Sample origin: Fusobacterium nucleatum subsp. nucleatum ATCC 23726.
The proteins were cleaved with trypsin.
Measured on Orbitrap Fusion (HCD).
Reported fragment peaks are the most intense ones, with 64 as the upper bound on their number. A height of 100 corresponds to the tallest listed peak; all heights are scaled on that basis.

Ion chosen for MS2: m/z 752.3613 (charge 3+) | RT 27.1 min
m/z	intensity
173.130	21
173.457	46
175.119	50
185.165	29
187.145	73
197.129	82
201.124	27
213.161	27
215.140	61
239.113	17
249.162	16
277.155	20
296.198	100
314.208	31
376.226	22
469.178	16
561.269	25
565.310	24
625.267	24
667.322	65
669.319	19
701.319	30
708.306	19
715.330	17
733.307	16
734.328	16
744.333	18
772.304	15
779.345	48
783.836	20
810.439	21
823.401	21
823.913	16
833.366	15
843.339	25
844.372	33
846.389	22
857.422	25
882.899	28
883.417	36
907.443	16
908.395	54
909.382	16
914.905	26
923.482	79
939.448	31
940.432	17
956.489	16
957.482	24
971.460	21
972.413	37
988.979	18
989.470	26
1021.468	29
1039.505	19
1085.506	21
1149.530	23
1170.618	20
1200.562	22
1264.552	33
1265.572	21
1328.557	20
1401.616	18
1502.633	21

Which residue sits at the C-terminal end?
Arginine, R.

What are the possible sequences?
ITVIYVTHDQIEAM[+15.9949]TM[+15.9949]SDR
Est. probability: 99%

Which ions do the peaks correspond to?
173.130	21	none
173.457	46	none
175.119	50	y1
185.165	29	none
187.145	73	a2
197.129	82	b2-H2O
201.124	27	none
213.161	27	none
215.140	61	b2
239.113	17	none
249.162	16	none
277.155	20	none
296.198	100	b3-H2O
314.208	31	b3
376.226	22	internal-VIY
469.178	16	none
561.269	25	y5-CH4SO
565.310	24	none
625.267	24	y5
667.322	65	none
669.319	19	none
701.319	30	none
708.306	19	y6-CH4SO
715.330	17	none
733.307	16	y12²⁺
734.328	16	none
744.333	18	none
772.304	15	y6
779.345	48	y7-CH4SO
783.836	20	y13²⁺
810.439	21	none
823.401	21	none
823.913	16	none
833.366	15	y14²⁺
843.339	25	y7
844.372	33	none
846.389	22	none
857.422	25	b15-H2O²⁺
882.899	28	y15-CH4SO²⁺
883.417	36	none
907.443	16	none
908.395	54	none
909.382	16	none
914.905	26	y15²⁺
923.482	79	none
939.448	31	y16-CH4SO²⁺
940.432	17	none
956.489	16	none
957.482	24	none
971.460	21	y16²⁺
972.413	37	none
988.979	18	none
989.470	26	none
1021.468	29	y9-CH4SO
1039.505	19	none
1085.506	21	none
1149.530	23	y10-CH4SO
1170.618	20	b10
1200.562	22	none
1264.552	33	y11-CH4SO
1265.572	21	none
1328.557	20	y11
1401.616	18	y12-CH4SO
1502.633	21	none

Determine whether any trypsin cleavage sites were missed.
Missed sites: 0.

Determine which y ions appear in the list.
y1, y5, y6, y7, y11, y12, y13, y14, y15 and y16.

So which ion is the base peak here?
Peak m/z 296.198 -> b3-H2O: the first 3 residues (ITV), charge 1+ after loss of water.

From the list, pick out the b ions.
b2, b3 and b10.